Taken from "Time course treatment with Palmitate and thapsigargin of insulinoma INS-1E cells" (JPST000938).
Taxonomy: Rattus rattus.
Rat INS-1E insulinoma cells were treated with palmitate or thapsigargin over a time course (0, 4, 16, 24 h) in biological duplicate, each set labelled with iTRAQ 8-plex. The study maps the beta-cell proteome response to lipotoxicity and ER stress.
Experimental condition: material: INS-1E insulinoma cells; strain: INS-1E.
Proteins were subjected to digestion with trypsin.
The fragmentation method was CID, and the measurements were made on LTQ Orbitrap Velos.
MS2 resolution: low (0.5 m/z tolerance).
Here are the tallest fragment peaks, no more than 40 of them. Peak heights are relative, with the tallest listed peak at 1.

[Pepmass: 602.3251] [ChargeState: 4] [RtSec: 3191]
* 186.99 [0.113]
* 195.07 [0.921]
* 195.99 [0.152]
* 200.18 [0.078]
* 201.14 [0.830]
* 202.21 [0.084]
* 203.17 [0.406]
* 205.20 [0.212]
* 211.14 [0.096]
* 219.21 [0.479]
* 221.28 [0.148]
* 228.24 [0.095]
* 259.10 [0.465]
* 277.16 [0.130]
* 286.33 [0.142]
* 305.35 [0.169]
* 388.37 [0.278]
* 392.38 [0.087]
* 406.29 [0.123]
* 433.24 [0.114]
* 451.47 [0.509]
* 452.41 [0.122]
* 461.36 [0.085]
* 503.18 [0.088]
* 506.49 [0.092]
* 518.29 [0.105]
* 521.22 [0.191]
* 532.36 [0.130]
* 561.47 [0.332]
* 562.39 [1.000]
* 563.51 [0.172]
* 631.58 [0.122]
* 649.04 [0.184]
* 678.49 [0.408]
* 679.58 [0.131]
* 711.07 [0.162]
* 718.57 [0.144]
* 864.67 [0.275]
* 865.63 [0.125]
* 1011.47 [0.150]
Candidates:
- [Acetyl]-SM[Oxidation]EDPFFVVK[iTRAQ8plex]GEVQK[iTRAQ8plex], almost certain
Chemical formula: C95[13C]14H172N24[15N]2O32S
Calculated mass: 2405.2762 Da
Mass error: -2.0 ppm
Matched intensity: 48%
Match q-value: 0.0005
Protein match: Syntaxin-6 (Stx6, Q63635)
Protein positions: 2-16
Precursor neutral mass: 2405.271 Da
Residues the ladder does not order: S1-M2, P5-V8, G11-E12, V13-Q14
Annotated peaks: 259.10 -> b2-18, 277.16 -> b2, 406.29 -> b3, 451.47 -> y1, 452.41 -> y1 isotope, 503.18 -> b4-18, 506.49 -> b8^2+, 521.22 -> b4, 561.47 -> y2-18, 562.39 -> y2-17, 563.51 -> y2-17 isotope, 649.04 -> y6^2+, 678.49 -> y3, 679.58 -> y3 isotope, 711.07 -> y13^3+, 864.67 -> y5, 865.63 -> y5 isotope, 1011.47 -> b8